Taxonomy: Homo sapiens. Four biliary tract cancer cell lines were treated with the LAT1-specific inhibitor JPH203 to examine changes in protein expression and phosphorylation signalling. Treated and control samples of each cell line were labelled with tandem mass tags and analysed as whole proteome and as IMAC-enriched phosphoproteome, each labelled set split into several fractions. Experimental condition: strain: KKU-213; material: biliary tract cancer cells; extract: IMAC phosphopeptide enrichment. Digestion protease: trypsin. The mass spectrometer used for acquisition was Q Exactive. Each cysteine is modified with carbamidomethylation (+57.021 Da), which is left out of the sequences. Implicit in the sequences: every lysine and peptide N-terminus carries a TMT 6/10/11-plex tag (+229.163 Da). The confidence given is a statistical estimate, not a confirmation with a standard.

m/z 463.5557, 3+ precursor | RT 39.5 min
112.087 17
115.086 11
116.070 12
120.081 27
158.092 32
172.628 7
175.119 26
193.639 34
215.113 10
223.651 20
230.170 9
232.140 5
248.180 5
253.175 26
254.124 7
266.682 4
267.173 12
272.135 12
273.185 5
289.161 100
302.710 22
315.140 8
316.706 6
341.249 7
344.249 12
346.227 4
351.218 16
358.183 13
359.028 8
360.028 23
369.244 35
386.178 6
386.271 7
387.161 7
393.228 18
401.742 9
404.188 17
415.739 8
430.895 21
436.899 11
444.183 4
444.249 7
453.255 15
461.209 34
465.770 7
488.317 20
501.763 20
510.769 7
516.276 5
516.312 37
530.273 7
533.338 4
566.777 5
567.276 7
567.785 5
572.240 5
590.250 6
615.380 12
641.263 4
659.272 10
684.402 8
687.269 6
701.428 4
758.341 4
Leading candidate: RFVS[+79.9663]EGDGGR, probability 99%
Modifications: phosphorylation on S4; Elemental formula: C52[13C]4H91N17[15N]O21P; Error: +0.3 ppm; Explained intensity: 60%; Cleavages seen: 9 of 9; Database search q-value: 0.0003; Protein: Programmed cell death protein 4 (PDCD4, Q53EL6); Position in protein: 454-463; Protein's organism: Homo sapiens
Matched peaks: y3 = 289.161, b2-NH3 = 516.312, y5 = 461.209, b1 2+ = 193.639, y1-NH3 = 158.092, imm F = 120.081, y1 = 175.119, p-H3PO4 3+ = 430.895, b7-H3PO4 2+ = 501.763, imm R-NH3 = 112.087, y4 = 404.188, b4-H3PO4 2+ = 351.218, b2 2+ = 267.173, y3-NH3 = 272.135, b3-NH3 = 615.380, y7-H3PO4 = 659.272, y2-NH3 = 215.113, whole tag = 230.170, b5-H3PO4 2+ = 415.739, b1 = 386.271, y4-NH3 = 387.161, b6-H3PO4 2+ = 444.249, b8-H3PO4 2+ = 530.273, y6 = 590.250, b3 2+ = 316.706, y4-H2O = 386.178, y6-H2O = 572.240, y2 = 232.140, b4-H3PO4 = 701.428, y8-H3PO4 = 758.341, b2 = 533.338, y5-NH3 = 444.183